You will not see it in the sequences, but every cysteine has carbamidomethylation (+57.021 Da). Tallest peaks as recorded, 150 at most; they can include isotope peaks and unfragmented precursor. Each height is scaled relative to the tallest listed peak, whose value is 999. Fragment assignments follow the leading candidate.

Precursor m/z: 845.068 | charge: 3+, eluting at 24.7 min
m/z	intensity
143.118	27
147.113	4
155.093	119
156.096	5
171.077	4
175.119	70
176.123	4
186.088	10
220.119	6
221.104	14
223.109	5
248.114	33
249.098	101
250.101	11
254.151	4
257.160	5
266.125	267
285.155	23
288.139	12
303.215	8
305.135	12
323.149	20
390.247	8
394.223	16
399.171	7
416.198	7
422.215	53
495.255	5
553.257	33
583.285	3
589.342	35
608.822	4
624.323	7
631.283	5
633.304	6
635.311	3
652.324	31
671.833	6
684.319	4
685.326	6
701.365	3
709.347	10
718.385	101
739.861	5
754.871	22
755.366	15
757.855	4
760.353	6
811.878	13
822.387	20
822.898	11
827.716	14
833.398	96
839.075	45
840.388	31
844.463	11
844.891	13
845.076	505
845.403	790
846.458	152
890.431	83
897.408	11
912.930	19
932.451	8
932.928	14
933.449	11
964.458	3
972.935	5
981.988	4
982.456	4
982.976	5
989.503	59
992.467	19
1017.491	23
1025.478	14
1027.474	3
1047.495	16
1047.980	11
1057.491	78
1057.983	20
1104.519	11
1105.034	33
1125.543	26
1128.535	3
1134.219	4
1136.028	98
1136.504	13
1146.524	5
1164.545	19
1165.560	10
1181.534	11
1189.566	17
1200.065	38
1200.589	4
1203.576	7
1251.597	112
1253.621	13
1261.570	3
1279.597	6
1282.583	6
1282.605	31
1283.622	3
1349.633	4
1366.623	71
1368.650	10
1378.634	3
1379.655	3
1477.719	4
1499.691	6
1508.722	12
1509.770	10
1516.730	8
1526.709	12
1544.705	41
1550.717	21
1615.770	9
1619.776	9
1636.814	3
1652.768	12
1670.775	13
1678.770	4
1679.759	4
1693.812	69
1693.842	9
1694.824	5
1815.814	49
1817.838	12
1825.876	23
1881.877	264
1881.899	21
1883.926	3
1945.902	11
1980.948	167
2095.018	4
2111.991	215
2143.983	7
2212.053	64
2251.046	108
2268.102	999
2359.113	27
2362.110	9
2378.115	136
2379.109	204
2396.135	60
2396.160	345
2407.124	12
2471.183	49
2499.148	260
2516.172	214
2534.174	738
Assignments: none
Best hit: not identified
Neutral mass: 2532.182 Da

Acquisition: Sample: Homo sapiens. Sample conditions: material: laser-microdissected glomeruli (FFPE kidney biopsy); clinical group: C3 glomerulonephritis. For digestion, trypsin was used.